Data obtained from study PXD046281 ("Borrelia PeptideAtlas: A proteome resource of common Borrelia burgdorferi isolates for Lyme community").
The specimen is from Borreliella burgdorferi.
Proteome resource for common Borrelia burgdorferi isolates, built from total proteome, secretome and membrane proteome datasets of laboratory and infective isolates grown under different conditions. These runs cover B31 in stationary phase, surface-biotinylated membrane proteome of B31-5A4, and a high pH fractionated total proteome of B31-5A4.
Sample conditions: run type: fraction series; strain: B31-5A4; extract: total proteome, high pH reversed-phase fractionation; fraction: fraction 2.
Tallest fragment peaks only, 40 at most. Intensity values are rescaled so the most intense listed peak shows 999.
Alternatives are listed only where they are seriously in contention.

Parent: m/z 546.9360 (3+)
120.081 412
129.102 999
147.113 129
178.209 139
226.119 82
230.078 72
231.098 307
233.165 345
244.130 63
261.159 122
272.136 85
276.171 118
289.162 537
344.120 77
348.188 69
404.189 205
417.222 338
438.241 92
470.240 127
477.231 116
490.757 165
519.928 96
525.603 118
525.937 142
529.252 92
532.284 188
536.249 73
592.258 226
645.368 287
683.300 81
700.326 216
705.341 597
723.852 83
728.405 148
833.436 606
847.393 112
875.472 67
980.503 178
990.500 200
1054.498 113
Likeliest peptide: KDNNIDFM(+15.99)LKDNR (0.99)
PTMs: oxidation on M8; Chemical formula: C68H111N21O24S; Bonds covered: 8 of 12; Observed mass: 1637.786 Da
Labelled peaks: 289.162: y2; 404.189: y3; 532.284: y4; 645.368: y5; 470.240: y7(2+); 1054.498: y8; 244.130: b2; 700.326: b6; 847.393: b7; 272.136: y2-NH3; 728.405: y6-CH4SO; 875.472: y7-CH4SO; 438.241: y7-CH4SO(2+); 990.500: y8-CH4SO; 226.119: b2-H2O; 683.300: b6-NH3; 525.603: prec-CH4SO(3+); 344.120: internal DNN; 120.081: imm F; 525.937: prec-CH4SO(3+)+i